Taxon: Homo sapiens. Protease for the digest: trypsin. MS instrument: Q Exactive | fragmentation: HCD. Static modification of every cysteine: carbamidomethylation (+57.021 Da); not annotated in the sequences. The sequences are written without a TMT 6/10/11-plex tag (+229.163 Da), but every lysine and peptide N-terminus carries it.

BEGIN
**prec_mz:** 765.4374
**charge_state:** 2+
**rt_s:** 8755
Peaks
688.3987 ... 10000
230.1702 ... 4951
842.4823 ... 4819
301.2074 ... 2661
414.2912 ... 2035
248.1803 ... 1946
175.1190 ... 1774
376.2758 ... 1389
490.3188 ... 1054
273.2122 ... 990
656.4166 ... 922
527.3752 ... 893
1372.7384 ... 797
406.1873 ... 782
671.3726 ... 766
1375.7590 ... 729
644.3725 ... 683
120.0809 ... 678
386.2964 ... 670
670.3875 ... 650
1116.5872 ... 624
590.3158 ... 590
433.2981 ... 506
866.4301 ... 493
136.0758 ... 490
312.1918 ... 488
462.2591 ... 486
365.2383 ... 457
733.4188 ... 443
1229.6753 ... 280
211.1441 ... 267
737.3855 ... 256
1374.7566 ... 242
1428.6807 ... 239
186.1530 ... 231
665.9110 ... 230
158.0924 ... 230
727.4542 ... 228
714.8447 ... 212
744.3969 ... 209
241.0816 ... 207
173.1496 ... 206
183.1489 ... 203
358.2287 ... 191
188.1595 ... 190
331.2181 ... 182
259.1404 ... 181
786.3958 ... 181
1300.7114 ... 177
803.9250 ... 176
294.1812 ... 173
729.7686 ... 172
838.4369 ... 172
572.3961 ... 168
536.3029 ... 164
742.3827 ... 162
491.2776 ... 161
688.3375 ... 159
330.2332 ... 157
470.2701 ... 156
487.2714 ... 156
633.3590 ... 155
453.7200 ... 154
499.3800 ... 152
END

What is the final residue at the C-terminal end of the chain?
Arginine, written R.

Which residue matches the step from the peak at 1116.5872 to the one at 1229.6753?
Gap of 113.0881 observed, consistent with residue mass 113.0841 for leucine or isoleucine (L/I).

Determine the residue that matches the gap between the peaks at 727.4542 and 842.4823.
The match is aspartate (D): gap 115.0281, residue mass 115.0269.

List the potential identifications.
AIIEADPLTTTR
Estimated probability: 98%
Runners-up: none in contention

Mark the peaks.
mz,ion
175.1190,y1
688.3987,y6
1116.5872,y10
1229.6753,y11
301.2074,b1
414.2912,b2
527.3752,b3
656.4166,b4
727.4542,b5
842.4823,b6
158.0924,y1-NH3
259.1404,y2-NH3
670.3875,y6-H2O
671.3726,y6-NH3
786.3958,y7-NH3
273.2122,a1
386.2964,a2
499.3800,a3
183.1489,internal-PL-CO
211.1441,internal-PL
294.1812,internal-PLT-H2O
312.1918,internal-PLT
230.1702,whole tag

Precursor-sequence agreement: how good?
The deviation from the calculated m/z of 765.4405 is -4.0 ppm.